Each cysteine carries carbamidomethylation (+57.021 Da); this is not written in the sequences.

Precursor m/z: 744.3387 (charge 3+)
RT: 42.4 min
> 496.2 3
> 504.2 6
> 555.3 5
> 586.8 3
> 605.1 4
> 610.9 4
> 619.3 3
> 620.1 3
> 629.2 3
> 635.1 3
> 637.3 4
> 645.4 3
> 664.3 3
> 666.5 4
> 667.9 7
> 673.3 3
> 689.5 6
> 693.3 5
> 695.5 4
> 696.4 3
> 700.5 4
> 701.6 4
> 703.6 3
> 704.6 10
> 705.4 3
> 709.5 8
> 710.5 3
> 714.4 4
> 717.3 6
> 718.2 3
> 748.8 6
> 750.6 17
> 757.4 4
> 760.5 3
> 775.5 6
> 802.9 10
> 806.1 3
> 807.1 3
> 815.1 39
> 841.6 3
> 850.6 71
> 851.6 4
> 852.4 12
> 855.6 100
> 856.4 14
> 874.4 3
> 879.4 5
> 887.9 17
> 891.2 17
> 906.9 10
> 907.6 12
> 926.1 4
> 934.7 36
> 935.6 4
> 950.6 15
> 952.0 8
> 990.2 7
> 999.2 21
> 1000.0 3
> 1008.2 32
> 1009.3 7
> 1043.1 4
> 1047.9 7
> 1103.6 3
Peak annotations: y14++ = 815.1; y15++ +A = 850.6; y16++ +L = 906.9; y17++ +S = 950.6; y18++ +D = 1008.2; y18-H2O++ or b18++ = 999.2
Proposed peptide: SEDSLADQM[Oxidation]EPTCHLPAVSK
Chance of being right: 99%
Molecular formula: C91H147N25O36S2
Calculated mass: 2229.9882 Da
Explained intensity: 29%
Cleavages seen: 5 of 19
Observed mass: 2229.994 Da
Stretches of unproven order: S1-E2, D7-K20

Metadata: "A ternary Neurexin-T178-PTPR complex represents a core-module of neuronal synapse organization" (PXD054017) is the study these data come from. Organisms in this study: Mus musculus and Rattus norvegicus. Recorded for this sample: material: brain membrane fraction; treatment: affinity purification with anti-NRX1A; method: Orbitrap Elite, CID top10. Enzyme: trypsin. Precursor fragmentation: CID. Fragment tolerance: 0.5 m/z.